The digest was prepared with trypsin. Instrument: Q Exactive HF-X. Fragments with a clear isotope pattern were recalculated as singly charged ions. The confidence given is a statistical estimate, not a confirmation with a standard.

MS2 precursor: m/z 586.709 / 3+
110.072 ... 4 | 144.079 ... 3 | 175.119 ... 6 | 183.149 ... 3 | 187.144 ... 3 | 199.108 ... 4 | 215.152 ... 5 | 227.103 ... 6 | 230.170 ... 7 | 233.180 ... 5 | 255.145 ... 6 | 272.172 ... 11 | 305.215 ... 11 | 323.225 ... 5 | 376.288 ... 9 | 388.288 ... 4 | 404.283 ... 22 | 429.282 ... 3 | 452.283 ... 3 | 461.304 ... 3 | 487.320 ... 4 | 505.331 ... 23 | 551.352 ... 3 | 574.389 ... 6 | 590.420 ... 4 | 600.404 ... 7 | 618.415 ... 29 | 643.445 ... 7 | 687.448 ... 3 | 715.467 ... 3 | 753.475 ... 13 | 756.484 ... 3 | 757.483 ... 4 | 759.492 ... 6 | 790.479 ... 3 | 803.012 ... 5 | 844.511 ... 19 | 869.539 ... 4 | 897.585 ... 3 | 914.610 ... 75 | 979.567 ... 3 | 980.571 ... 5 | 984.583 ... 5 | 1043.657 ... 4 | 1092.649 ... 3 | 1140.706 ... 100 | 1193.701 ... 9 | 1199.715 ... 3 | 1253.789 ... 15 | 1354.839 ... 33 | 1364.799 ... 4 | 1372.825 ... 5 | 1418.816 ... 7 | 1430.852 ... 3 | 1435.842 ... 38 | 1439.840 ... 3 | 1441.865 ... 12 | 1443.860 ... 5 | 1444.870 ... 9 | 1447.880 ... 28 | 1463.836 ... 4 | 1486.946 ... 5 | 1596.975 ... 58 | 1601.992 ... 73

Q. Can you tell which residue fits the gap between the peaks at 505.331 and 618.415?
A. Here the gap is 113.084, a match for leucine or isoleucine (L/I) with its residue mass of 113.084.

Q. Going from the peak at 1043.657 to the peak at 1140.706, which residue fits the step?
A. The gap amounts to 97.049; the matching residue is proline (P) at residue mass 97.053.

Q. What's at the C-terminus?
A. Arginine, i.e. R.

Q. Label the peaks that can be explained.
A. 1140.706 [y7]; 914.610 [y5]; 1354.839 [y9]; 618.415 [b3]; 505.331 [b2]; 404.283 [b1]; 844.511 [b5]; 1253.789 [y8]; 272.172 [y2]; 305.215 [intact tag]; 376.288 [a1]; 600.404 [b3-H2O]; 643.445 [int(PIK[TMTpro])]; 175.119 [y1]; 227.103 [int(PE)]; 255.145 [y2-NH3]; 1486.946 [b8]; 1043.657 [y6]; 487.320 [b2-H2O]; 590.420 [a3]; 869.539 [int(PEPIK[TMTpro])]; 199.108 [int(PE-CO)]; 897.585 [y5-NH3]; 687.448 [y3-NH3]; 452.283 [y9 3+]; 715.467 [b4]

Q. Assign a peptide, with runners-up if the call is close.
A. [TMTpro]-VTLPEPIK[TMTpro]PR (99%)